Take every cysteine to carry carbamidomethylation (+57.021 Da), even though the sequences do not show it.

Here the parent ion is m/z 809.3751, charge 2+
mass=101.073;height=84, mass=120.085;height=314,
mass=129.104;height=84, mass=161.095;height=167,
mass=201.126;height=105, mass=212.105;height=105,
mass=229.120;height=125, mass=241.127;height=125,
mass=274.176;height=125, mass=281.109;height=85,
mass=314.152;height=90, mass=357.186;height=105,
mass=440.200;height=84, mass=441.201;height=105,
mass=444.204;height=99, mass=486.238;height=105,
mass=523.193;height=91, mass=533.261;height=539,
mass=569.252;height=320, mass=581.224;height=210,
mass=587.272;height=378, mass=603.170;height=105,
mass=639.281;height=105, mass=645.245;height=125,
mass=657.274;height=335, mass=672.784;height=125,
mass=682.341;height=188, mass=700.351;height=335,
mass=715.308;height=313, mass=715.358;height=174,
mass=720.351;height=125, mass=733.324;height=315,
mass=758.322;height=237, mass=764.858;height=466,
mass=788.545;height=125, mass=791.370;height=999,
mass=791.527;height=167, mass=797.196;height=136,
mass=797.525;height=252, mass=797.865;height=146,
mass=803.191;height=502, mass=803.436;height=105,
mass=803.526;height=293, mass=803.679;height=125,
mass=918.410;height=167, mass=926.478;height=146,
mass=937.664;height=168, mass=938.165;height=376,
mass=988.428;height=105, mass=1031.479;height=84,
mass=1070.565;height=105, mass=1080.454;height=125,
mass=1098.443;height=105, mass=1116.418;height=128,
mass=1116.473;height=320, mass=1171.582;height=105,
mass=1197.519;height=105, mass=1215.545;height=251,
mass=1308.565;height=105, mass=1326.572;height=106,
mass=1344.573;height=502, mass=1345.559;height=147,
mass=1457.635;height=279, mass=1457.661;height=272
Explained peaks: y2 +AA (161.095) | y3 +I (274.176) | y9 (918.410) | y10 +I (1031.479) | b2 +DL (229.120) | b5 +QTE (587.272) | b6 +I (700.351) | b10 (1116.473) | b11 +V (1215.545) | b12 +E (1344.573) | b13 +I (1457.661) | b4-NH3 (441.201) | b5-H2O (569.252) | b6-H2O (682.341) | b10-H2O (1098.443) | b11-H2O (1197.519) | b12-H2O (1326.572) | a2 (201.126) | Q immonium (101.073)
Sequences that fit:
1. DLQTEIDDGEVEIAA	99%
Mods: none; Molecular formula: C67H108N16O30; Calculated mass: 1616.7417 Da; Mass error: -3.8 ppm; Share of listed intensity explained: 30%; Cleavages seen: 7 of 14; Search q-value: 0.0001; Observed mass: 1616.736 Da; Residues the ladder does not order: D1-L2, Q3-E5, D7-E10

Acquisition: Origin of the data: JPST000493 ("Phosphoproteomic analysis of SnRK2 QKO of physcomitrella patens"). The sample: organism: Physcomitrella patens. The proteins underwent trypsin digestion. Tandem mass spectra were obtained on TripleTOF 5600.